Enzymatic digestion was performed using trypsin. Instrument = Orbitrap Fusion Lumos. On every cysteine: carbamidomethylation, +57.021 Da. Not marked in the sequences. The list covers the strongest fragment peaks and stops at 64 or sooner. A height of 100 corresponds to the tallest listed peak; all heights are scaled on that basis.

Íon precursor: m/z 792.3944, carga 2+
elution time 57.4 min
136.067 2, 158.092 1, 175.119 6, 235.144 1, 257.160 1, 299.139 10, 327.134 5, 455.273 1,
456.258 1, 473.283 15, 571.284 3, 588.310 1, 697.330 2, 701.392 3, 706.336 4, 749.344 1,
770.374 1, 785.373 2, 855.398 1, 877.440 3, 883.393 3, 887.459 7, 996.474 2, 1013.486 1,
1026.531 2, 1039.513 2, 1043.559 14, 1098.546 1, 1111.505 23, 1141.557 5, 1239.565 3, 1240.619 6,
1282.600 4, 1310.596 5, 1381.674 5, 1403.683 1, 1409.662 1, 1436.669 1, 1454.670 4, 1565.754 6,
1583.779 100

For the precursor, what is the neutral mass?
Neutral mass = 2 × (m/z − 1.00728) = 1582.774 Da.

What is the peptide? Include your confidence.
  YYVDRGELDQAVR, 99%

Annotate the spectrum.
158.092 y1-NH3; 175.119 y1; 257.160 y2-NH3; 299.139 a2; 327.134 b2; 455.273 y4-H2O; 456.258 y4-NH3; 473.283 y4; 571.284 y5-NH3; 588.310 y5; 697.330 b5; 701.392 y6; 855.398 a7; 883.393 b7; 887.459 y8; 996.474 b8; 1026.531 y9-NH3; 1043.559 y9; 1111.505 b9; 1141.557 y10-NH3; 1239.565 b10; 1240.619 y11-NH3; 1282.600 a11; 1310.596 b11; 1381.674 a12; 1403.683 y12-NH3; 1409.662 b12; 1583.779 precursor

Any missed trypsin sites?
The count is 1, after R5.

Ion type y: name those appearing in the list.
y1, y4, y5, y6, y8 and y9.

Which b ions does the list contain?
b2, b5, b7, b8, b9, b10, b11 and b12.